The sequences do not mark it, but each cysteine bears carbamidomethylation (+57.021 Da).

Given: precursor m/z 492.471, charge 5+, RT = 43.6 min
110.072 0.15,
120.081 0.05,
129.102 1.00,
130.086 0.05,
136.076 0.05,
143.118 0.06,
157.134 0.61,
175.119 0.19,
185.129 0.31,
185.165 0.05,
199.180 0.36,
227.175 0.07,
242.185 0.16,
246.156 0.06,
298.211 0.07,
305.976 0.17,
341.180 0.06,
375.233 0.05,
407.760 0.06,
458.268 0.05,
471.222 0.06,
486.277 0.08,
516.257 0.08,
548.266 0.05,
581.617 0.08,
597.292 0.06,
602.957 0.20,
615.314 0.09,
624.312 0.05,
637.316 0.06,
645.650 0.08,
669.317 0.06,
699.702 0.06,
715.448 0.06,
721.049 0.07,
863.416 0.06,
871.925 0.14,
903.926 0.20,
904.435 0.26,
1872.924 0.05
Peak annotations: 175.119 (y1+ +R), 375.233 (y3+ +TV), 548.266 (y9++), 669.317 (y11++ +IE), 903.926 (y15++), 602.957 (y15+++), 645.650 (y16+++ +K), 721.049 (y18+++ +LL), 185.129 (b2+ +IA), 298.211 (b3+ +L), 458.268 (y4-CH4SO+), 471.222 (y8-NH3++), 516.257 (y9-CH4SO++), 871.925 (y15-CH4SO++), 157.134 (a2+), 341.180 (int. KPD), 110.072 (immonium H), 904.435 (y15++ 13C)
Proposed peptide: IALLLKPDKEIEHQGNHM(+15.99)TVR, fairly confident, 90%
Formula: C107H180N32O32S; Explained intensity: 49%; Bonds covered: 8 of 20; Protein: Retinol-binding protein 5 (RBP5, P82980); Location: 33-53; Precursor neutral mass: 2457.319 Da

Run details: The material is from Homo sapiens. Proteolysis: trypsin. Spectra were acquired on Q Exactive HF.